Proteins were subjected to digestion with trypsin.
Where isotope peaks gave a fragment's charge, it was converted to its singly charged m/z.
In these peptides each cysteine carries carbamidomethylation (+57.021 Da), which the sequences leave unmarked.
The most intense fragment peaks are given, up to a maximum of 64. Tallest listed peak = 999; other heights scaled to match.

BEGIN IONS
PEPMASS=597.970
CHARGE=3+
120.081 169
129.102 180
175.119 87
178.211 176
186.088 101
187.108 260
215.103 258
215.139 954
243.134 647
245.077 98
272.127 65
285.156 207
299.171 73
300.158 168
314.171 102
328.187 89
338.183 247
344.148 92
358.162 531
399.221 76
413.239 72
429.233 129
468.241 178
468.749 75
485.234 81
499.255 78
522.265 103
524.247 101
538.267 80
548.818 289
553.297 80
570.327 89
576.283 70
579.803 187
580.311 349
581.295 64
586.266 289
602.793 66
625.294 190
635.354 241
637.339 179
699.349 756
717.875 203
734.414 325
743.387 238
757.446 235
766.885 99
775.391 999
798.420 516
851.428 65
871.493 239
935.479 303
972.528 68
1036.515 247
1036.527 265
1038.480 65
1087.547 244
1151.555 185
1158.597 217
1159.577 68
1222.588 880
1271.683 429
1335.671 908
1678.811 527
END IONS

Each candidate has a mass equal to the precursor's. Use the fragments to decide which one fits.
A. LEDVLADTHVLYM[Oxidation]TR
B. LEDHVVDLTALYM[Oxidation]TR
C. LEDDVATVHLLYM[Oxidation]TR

A, namely LEDVLADTHVLYM[Oxidation]TR.

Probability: 99%
What each peak is:
mz,ion
175.119,y1
187.108,int DV-CO
215.103,int DV
215.139,a2
243.134,b2
245.077,int ED
300.158,int LAD
328.187,int DVL
338.183,int THV
344.148,int EDV
358.162,b3
399.221,int DVLA
468.241,y7^2+
522.265,y4-CH4SO
576.283,y9^2+
586.266,y4
602.793,y10-H2O^2+
635.354,y5-CH4SO
699.349,y5
717.875,y12^2+
743.387,y13-CH4SO^2+
766.885,y13-NH3^2+
775.391,y13^2+
798.420,y6
935.479,y7
972.528,y8-CH4SO
1036.527,y8
1087.547,y9-CH4SO
1151.555,y9
1158.597,y10-CH4SO
1222.588,y10
1271.683,y11-CH4SO
1335.671,y11
1678.811,y14